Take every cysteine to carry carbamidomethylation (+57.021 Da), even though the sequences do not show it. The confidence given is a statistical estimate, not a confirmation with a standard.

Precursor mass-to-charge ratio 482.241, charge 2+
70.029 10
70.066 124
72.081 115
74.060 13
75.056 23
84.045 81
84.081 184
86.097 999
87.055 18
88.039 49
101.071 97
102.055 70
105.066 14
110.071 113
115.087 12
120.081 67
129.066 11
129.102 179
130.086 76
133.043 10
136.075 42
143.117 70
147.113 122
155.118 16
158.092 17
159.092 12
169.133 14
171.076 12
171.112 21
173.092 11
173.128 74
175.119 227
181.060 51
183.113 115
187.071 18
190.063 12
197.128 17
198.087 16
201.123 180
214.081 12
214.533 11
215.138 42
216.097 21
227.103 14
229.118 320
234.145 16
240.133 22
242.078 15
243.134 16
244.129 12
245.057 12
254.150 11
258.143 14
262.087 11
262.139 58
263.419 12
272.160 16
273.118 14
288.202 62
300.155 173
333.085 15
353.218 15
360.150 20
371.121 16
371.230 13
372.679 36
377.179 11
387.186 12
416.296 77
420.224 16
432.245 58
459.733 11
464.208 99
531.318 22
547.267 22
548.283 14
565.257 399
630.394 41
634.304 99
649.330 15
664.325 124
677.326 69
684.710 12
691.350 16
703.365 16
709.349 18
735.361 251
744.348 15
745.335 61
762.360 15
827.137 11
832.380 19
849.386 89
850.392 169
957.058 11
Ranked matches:
  LDAVTSSDR (99%)
Formula: C38H66N12O17
Monoisotopic mass: 962.4669 Da
Bond coverage: 7 of 8
From protein: MICOS complex subunit MIC60 (MEDL_49631, A0A8S3TUH2)
Residues: 246-254
Measured neutral mass: 962.467 Da
Residues the ladder does not order: S7-D8
Peak annotations: 175.119 = y1, 377.179 = y3, 464.208 = y4, 565.257 = y5, 664.325 = y6, 735.361 = y7, 850.392 = y8, 229.118 = b2, 300.155 = b3, 158.092 = y1-NH3, 273.118 = y2-NH3, 360.150 = y3-NH3, 832.380 = y8-H2O, 201.123 = a2, 272.160 = a3, 143.117 = internal AV-CO, 171.112 = internal AV, 187.071 = internal DA, 387.186 = internal DAVT, 72.081 = immonium V, 74.060 = immonium T, 86.097 = immonium L/I, 88.039 = immonium D

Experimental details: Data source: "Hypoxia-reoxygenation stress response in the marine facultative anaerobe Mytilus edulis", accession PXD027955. Sample from Mytilus edulis. The sample: material: digestive gland mitochondria; extract: phosphoprotein enrichment; treatment: normoxic control. Proteolytic enzyme: trypsin. Recorded on Q Exactive.